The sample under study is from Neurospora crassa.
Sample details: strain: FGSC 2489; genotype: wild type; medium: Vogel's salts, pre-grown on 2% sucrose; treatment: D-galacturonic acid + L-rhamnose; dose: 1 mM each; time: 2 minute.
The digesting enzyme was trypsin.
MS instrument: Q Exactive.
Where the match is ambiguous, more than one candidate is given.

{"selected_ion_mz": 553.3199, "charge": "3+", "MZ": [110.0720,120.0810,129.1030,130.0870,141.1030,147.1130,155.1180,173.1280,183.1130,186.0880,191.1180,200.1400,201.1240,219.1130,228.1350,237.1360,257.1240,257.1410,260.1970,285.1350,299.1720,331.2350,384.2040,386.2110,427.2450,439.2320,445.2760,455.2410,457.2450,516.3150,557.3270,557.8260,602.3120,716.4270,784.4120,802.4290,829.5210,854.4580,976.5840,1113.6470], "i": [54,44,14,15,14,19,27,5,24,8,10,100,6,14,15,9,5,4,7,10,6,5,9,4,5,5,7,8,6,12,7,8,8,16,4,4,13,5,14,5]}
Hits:
1. NIAFVHFLSIANAIK	confident
PTMs: none | Molecular formula: C79H124N20O19 | Error: +1.6 ppm | Backbone bonds with an ion: 11 of 14 | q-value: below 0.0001 | Source protein: Differentiation regulator (NCU06459, Q7RYW0) | Organism: Neurospora crassa
What each peak is:
110.0720	Imm-H
120.0810	Imm-F
129.1030	y1-18
130.0870	y1-17
147.1130	y1
173.1280	internal LS-28
183.1130	internal LS-18
186.0880	internal AN
191.1180	internal AF-28
200.1400	a2
201.1240	internal LS
219.1130	internal AF
228.1350	b2
237.1360	internal VH
257.1240	internal ANA
257.1410	internal HF-28
260.1970	y2
285.1350	internal HF
299.1720	b3
331.2350	y3
384.2040	internal FVH
445.2760	y4
455.2410	internal AFVH
516.3150	y5
557.3270	y10^2+
557.8260	y10^2+ iso1
716.4270	y7
829.5210	y8
976.5840	y9
1113.6470	y10